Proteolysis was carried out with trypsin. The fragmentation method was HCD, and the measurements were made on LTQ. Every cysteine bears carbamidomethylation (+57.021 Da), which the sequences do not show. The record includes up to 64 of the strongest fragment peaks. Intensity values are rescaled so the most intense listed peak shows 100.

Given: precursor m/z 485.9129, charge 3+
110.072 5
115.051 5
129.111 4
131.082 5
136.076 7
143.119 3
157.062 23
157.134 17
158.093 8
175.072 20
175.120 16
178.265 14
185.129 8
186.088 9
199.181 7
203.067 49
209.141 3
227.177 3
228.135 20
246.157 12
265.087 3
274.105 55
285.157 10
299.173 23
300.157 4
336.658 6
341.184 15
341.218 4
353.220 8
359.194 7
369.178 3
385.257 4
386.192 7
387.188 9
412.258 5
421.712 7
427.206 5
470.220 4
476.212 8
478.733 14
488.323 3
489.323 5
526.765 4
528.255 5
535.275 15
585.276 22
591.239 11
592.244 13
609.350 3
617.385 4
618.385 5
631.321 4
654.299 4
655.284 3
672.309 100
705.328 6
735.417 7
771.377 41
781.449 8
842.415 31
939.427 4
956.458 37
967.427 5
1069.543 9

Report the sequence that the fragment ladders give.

The precursor has m/z 485.9129 and charge 3+, which gives a neutral mass of 1454.717 Da.

Here is the y series, read from the C-terminus and starting from water plus a proton (19.018):
y1 175.120: +156.102 = R
y3 427.206: +252.086 = a gap that may be D + H (this step gives no order)
y4 528.255: +101.049 = T
y5 585.276: +57.021 = G
y6 672.309: +87.033 = S
y7 771.377: +99.068 = V
y8 842.415: +71.038 = A
y9 956.458: +114.043 = N
y10 1069.543: +113.085 = L/I
How far from the last y ion to MH+? 386.18 = an unread stretch

Series: b; read from: N-terminus; start: a proton (1.007):
b2 203.067: +202.060 = a gap that may be A + M, or D + S (this step gives no order)
b3 274.105: +71.038 = A
b4 387.188: +113.083 = L/I

From these steps alone: (202.060 Da)ALLNAVSGT(252.086 Da)R. Any L could be I.

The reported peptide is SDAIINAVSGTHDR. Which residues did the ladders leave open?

202.060 Da is SD, whose residues add up to 202.059.
252.086 Da is HD, whose residues add up to 252.086.
Its calculated mass is 1454.711 Da, and the precursor gives 1454.717.

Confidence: confident
Peak identities: [(110.072, "Imm-H"), (157.134, "internal AI-CO"), (158.093, "y1-NH3"), (175.072, "a2"), (175.120, "y1"), (185.129, "internal AI"), (186.088, "internal NA"), (199.181, "internal II-CO"), (203.067, "b2"), (227.177, "internal II"), (228.135, "internal IN"), (274.105, "b3"), (285.157, "internal NAV"), (299.173, "internal INA"), (300.157, "internal DAI"), (336.658, "y6 2+"), (341.218, "internal IIN"), (359.194, "a4"), (369.178, "b4-H2O"), (386.192, "y7 2+"), (387.188, "b4"), (412.258, "internal AIIN"), (421.712, "y8 2+"), (427.206, "y3"), (470.220, "y9-NH3 2+"), (478.733, "y9 2+"), (526.765, "y10-NH3 2+"), (528.255, "y4"), (535.275, "y10 2+"), (585.276, "y5"), (654.299, "y6-H2O"), (655.284, "y6-NH3"), (672.309, "y6"), (771.377, "y7"), (842.415, "y8"), (939.427, "y9-NH3"), (956.458, "y9"), (1069.543, "y10")]